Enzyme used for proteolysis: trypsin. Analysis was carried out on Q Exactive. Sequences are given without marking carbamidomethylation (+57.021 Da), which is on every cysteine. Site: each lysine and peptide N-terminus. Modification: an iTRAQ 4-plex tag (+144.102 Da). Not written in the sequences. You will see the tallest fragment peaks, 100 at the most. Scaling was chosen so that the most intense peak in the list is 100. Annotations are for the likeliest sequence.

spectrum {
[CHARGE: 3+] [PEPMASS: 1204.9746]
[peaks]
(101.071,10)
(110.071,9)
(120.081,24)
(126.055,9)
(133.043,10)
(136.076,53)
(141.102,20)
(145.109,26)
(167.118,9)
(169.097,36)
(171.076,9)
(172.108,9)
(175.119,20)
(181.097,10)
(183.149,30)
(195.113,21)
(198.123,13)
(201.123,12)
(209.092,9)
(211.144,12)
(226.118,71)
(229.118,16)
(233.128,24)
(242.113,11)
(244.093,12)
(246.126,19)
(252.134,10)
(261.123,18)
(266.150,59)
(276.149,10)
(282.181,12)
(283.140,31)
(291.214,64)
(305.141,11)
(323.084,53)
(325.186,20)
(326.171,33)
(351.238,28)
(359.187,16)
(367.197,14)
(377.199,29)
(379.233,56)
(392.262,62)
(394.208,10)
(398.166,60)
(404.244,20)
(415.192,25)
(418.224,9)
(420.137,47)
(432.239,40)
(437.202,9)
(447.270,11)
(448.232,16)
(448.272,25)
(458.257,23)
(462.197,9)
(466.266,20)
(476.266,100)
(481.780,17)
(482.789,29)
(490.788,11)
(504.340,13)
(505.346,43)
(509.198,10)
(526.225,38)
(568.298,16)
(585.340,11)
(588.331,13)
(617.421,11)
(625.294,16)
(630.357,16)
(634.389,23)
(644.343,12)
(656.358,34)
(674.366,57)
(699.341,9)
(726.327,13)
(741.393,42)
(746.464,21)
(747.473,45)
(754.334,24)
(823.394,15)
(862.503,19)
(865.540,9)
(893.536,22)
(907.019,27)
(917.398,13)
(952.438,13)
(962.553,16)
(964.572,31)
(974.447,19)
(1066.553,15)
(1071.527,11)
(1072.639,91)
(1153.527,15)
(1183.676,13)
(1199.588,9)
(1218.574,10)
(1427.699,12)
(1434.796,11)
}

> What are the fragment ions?
476.266 -> b3 | 1072.639 -> y8 | 291.214 -> y1 | 392.262 -> y2 | 398.166 -> internal PGQD | 266.150 -> internal PPA | 674.366 -> b5 | 379.233 -> internal IPPA | 136.076 -> imm. Y | 747.473 -> y5 | 505.346 -> y3 | 526.225 -> internal PGQDQ | 656.358 -> b5-18 | 326.171 -> internal PLD | 283.140 -> internal PGQ | 377.199 -> b2 | 907.019 -> y15^2 | 145.109 -> whole tag | 448.272 -> a3 | 120.081 -> imm. F | 634.389 -> y4 | 458.257 -> b3-18 | 466.266 -> internal PPAIS | 862.503 -> y6 | 359.187 -> b2-18 | 568.298 -> internal PLDLE | 625.294 -> internal PGQDQV | 1183.676 -> y9-17 | 1427.699 -> b12 | 644.343 -> internal PAISFQ | 282.181 -> internal PAI | 1434.796 -> y11 | 1071.527 -> b9 | 101.071 -> imm. Q | 276.149 -> b1 | 1199.588 -> b10

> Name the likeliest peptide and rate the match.
MTVPTPGQDQVEYPIPPAISFQPLDLELTK
Certainty: confident, 99%

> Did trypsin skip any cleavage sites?
None were missed.